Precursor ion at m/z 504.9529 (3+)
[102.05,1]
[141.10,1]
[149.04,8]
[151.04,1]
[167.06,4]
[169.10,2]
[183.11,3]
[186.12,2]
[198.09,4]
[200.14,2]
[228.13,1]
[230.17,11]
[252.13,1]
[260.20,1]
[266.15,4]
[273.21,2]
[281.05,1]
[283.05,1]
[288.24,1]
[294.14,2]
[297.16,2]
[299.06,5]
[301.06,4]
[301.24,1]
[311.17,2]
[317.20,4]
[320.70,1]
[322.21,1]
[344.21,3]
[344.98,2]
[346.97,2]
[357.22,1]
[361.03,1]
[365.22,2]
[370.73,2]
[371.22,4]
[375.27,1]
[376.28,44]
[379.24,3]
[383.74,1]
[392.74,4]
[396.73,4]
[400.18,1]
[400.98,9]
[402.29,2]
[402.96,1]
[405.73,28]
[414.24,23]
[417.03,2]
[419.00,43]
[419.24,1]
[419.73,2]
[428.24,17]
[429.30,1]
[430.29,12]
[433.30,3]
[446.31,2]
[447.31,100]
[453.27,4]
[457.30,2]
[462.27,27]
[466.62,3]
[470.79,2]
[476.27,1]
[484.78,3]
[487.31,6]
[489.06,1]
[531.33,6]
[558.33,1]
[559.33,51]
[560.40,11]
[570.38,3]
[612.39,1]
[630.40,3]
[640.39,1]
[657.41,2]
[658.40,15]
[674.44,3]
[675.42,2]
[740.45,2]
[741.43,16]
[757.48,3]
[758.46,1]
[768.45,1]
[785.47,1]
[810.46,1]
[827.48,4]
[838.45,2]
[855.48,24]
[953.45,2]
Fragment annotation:
376.28 y1
447.31 y2
560.40 y3
674.44 y4
317.20 b1
430.29 b2
559.33 b3
658.40 b4
953.45 b6
429.30 y2-H2O
657.41 y4-NH3
757.48 y5-H3PO4
379.24 y5-H3PO4(2+)
640.39 b4-H2O
741.43 b5-H3PO4
855.48 b6-H3PO4
402.29 a2
531.33 a3
630.40 a4
200.14 int NI-CO
228.13 int NI
102.05 imm(E)
230.17 whole tag
Match: [+229.1629]-SLEVT[+79.9663]NIAK[+229.1629]
Reliability: confident, 99%
Modified residues: a TMT 6/10/11-plex tag on the N-terminus, phosphorylation on T5 and a TMT 6/10/11-plex tag on K9; Error: +0.2 ppm; Bond coverage: 8 of 8; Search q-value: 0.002; From protein: Titin (Ttn, A2ASS6); Position in protein: 25613-25621; Measured neutral mass: 1511.837 Da

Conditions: Biological source: Mus musculus. Recorded for this sample: strain: C57BL/6J; material: quadriceps muscle; extract: TiO2 phosphopeptide enrichment (acetyl-lysine flow-through); sex: male; mixed groups: young, aged, aged + Corylin, pooled reference. Digestion was done with trypsin. Tandem mass spectra were obtained on Orbitrap Fusion Lumos.